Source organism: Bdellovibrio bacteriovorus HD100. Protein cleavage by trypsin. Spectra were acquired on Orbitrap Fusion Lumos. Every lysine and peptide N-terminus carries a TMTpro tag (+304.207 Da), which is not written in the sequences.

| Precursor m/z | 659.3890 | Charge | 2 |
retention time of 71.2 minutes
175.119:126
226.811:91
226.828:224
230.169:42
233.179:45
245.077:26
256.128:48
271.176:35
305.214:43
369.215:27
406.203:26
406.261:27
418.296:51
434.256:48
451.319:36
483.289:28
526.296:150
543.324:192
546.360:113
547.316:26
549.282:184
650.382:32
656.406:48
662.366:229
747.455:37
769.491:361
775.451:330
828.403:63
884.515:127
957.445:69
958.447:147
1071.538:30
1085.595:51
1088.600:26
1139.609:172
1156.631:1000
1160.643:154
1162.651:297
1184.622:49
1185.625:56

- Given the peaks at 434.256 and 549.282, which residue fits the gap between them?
  Difference 115.026, in line with aspartate (D) (residue mass 115.027).

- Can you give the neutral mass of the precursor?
  Multiplying (m/z − 1.00728) by 2 gives a neutral mass of 1316.763 Da.

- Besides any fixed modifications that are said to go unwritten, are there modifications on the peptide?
  No, none.

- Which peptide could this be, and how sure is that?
  EDLIPSALR
Confidence in the match: very strong, 99%

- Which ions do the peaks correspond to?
  175.119	y1+
256.128	internal PSA
271.176	y2-NH3+
305.214	intact tag
369.215	internal IPSA
406.261	a1+
434.256	b1+
526.296	y5-NH3+
543.324	y5+
549.282	b2+
650.382	prec-H2O++
656.406	y6+
662.366	b3+
747.455	a4+
769.491	y7+
775.451	b4+
884.515	y8+